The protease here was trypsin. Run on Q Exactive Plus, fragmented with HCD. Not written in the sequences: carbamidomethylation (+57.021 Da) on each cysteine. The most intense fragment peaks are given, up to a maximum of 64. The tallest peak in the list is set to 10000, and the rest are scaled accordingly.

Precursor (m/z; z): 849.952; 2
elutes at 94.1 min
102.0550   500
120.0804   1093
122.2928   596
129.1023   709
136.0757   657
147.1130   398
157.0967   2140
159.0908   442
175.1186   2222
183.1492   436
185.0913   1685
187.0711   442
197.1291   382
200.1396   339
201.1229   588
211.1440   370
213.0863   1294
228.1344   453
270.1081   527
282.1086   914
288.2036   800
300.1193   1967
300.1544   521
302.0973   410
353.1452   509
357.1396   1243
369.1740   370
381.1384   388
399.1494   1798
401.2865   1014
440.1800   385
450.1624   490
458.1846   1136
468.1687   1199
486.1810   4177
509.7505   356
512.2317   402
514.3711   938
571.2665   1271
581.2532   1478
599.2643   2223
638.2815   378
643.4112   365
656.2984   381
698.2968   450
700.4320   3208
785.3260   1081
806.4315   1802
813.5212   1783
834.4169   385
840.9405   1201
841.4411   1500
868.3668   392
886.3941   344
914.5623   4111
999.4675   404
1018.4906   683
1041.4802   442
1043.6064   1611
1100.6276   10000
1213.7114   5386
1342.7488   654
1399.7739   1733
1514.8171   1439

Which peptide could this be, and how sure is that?
SPDGELGETLGELLIR
How sure: 0.99
Not ruled out: nothing close

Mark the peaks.
y1 at 175.1186 | y2 at 288.2036 | y3 at 401.2865 | y4 at 514.3711 | y5 at 643.4112 | y6 at 700.4320 | y7 at 813.5212 | y8 at 914.5623 | y9 at 1043.6064 | y10 at 1100.6276 | y11 at 1213.7114 | y12 at 1342.7488 | y13 at 1399.7739 | y14 at 1514.8171 | y15^2+ at 806.4315 | b2 at 185.0913 | b3 at 300.1193 | b4 at 357.1396 | b5 at 486.1810 | b6 at 599.2643 | b8 at 785.3260 | b10 at 999.4675 | b3-18 at 282.1086 | b5-18 at 468.1687 | b6-18 at 581.2532 | b7-18 at 638.2815 | b9-18 at 868.3668 | a2 at 157.0967 | a5 at 458.1846 | a6 at 571.2665 | precursor-18^2+ at 840.9405 | precursor-17^2+ at 841.4411 | internal-GE at 187.0711 | internal-PD at 213.0863 | internal-PDG at 270.1081 | internal-GEL at 300.1544 | internal-DGE at 302.0973 | internal-PDGE at 399.1494 | internal-PDGEL at 512.2317 | Imm-E at 102.0550